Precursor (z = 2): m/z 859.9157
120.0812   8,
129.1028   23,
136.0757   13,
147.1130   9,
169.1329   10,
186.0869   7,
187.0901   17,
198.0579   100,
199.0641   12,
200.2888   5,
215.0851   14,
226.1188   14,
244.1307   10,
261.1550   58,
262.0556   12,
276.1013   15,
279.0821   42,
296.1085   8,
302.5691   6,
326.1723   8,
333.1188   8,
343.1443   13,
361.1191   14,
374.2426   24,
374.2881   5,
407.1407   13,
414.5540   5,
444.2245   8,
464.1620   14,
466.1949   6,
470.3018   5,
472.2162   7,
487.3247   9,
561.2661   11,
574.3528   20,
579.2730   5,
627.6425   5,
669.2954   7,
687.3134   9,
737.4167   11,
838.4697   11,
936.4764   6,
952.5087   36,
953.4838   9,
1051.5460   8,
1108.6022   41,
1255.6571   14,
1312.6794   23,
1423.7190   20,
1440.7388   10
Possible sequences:
- MM(+15.99)QGFGVNTYSLINK, fair
- M(+15.99)MQGFGVNTYSLINK, speculative
These differ only in where the modification sits.
Precursor neutral mass: 1717.817 Da
Assigned peaks for the first candidate:
120.0812: imm(F)
129.1028: y(1)-H2O
136.0757: imm(Y)
147.1130: y(1)
186.0869: int(QG)
215.0851: b(2)-CH4SO
244.1307: y(2)-NH3
261.1550: y(2)
276.1013: int(M(+15.99)Q)
279.0821: b(2)
343.1443: b(3)-CH4SO
374.2426: y(3)
407.1407: b(3)
464.1620: b(4)
466.1949: int(NTYS)
470.3018: y(4)-NH3
487.3247: y(4)
574.3528: y(5)
737.4167: y(6)
838.4697: y(7)
952.5087: y(8)
1108.6022: y(10)
1255.6571: y(11)
1312.6794: y(12)
1423.7190: y(13)-NH3
1440.7388: y(13)

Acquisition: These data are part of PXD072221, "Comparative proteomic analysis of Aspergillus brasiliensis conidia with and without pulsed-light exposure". The biological material was derived from Aspergillus brasiliensis CBS 101740. Sample conditions: strain: CBS 101740; material: conidia; treatment: untreated control; dose: 0 J/cm2. Protease: trypsin. MS instrument: Q Exactive HF.